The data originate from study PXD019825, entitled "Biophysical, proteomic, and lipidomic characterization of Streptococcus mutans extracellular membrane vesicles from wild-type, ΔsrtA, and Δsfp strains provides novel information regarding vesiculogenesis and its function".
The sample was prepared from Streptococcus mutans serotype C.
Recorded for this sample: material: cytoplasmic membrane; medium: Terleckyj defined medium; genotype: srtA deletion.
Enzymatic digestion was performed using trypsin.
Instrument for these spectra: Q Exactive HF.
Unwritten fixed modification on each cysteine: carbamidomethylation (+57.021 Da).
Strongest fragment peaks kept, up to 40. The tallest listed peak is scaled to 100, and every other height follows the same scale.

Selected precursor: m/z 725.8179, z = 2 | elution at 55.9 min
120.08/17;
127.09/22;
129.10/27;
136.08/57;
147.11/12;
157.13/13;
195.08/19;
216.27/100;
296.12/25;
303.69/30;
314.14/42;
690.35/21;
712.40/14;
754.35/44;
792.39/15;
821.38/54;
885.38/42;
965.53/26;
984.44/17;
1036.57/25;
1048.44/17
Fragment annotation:
129.10: y1-H2O
136.08: Imm-Y
147.11: y1
314.14: b3-H2O
690.35: y6-CH4SO
754.35: y6
885.38: y7
1048.44: y8
Matches:
* ETTAYMMTDM[+15.9949]LK (prob. 0.50)
* ETTAYMM[+15.9949]TDMLK (prob. 0.40)
The site of the modification is ambiguous.
Protein: Penicillin-binding protein PBP1A (pbp1a, A0AAX1K0V0) | Residues: 555-566 | Protein's organism: Streptococcus mutans | Neutral mass: 1449.621 Da